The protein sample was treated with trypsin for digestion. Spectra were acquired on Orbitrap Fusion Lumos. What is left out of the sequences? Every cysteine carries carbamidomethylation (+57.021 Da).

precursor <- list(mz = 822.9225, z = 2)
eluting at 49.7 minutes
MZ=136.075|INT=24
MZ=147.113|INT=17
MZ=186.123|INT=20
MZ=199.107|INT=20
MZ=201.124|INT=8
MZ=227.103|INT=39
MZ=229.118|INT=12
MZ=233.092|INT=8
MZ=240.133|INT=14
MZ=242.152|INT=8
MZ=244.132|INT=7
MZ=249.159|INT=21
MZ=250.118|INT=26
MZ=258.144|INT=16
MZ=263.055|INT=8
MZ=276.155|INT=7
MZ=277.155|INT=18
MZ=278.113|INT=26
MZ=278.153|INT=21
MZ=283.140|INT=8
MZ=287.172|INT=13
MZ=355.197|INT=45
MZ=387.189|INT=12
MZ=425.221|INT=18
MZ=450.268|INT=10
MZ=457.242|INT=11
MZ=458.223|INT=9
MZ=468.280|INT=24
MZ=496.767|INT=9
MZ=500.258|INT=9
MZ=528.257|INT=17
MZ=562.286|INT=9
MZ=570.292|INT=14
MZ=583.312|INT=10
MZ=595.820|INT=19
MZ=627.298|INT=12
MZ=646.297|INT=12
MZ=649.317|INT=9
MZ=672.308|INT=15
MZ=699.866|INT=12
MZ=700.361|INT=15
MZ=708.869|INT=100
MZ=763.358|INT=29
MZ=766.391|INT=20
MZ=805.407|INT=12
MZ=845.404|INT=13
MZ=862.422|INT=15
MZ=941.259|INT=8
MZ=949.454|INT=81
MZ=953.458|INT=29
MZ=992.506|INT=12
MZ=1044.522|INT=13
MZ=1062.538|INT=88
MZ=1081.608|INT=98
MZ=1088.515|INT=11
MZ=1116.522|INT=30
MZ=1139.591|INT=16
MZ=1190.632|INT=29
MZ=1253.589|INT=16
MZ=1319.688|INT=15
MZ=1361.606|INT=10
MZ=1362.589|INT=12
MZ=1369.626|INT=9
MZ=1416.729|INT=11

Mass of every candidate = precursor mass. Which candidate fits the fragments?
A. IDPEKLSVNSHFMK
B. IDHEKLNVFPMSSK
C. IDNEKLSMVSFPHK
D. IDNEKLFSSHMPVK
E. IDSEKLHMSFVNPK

Answer A: IDPEKLSVNSHFMK.

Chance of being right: 99%
Ions assigned:
147.11 → y1
278.15 → y2
425.22 → y3
562.29 → y4
649.32 → y5
763.36 → y6
862.42 → y7
949.45 → y8
1062.54 → y9
1190.63 → y10
595.82 → y10^2+
1319.69 → y11
1416.73 → y12
708.87 → y12^2+
229.12 → b2
583.31 → b5
845.40 → y7-17
1044.52 → y9-18
699.87 → y12-18^2+
700.36 → y12-17^2+
201.12 → a2
199.11 → int PE-28
227.10 → int PE
240.13 → int EK-18
258.14 → int EK
355.20 → int PEK
468.28 → int PEKL